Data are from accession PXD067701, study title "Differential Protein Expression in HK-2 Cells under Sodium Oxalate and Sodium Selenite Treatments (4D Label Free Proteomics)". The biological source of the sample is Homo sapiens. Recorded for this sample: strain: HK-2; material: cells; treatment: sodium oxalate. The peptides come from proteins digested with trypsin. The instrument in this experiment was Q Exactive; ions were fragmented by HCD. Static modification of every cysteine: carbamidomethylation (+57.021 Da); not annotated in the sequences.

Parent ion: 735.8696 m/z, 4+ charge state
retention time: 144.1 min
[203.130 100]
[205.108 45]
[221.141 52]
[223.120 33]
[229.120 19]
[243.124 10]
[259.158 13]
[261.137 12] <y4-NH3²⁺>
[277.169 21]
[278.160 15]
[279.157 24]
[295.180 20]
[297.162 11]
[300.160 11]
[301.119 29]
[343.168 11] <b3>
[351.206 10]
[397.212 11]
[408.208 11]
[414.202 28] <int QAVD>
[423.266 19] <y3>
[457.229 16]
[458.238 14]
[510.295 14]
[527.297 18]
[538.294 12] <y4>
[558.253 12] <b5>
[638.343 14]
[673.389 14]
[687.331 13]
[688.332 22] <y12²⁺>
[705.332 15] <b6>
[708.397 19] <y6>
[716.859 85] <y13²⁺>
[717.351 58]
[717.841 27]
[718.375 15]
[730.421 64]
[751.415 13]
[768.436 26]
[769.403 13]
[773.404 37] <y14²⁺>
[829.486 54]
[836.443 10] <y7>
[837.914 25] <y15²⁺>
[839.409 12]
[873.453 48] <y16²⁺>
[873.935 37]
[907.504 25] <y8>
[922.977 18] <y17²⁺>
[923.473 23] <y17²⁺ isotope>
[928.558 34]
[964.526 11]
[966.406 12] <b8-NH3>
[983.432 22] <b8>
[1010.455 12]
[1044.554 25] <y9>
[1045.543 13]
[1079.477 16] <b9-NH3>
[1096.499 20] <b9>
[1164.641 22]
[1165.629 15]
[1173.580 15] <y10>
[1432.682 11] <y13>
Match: DVQNTFYDIVAELGAMEHAQAVDYIK
Est. probability: 99%
Other candidates: none
Chemical formula: C131H198N32O43S; Monoisotopic mass: 2939.4011 Da; Mass error: +16.4 ppm; Matched intensity: 36%; Bond coverage: 17 of 25; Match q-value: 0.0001; Protein: NADPH--cytochrome P450 reductase (POR, P16435); Neutral mass: 2939.449 Da; Stretches of unproven order: D1-Q3, N4-T5, Y7-D8, A15-M16, A21-V22, Y24-K26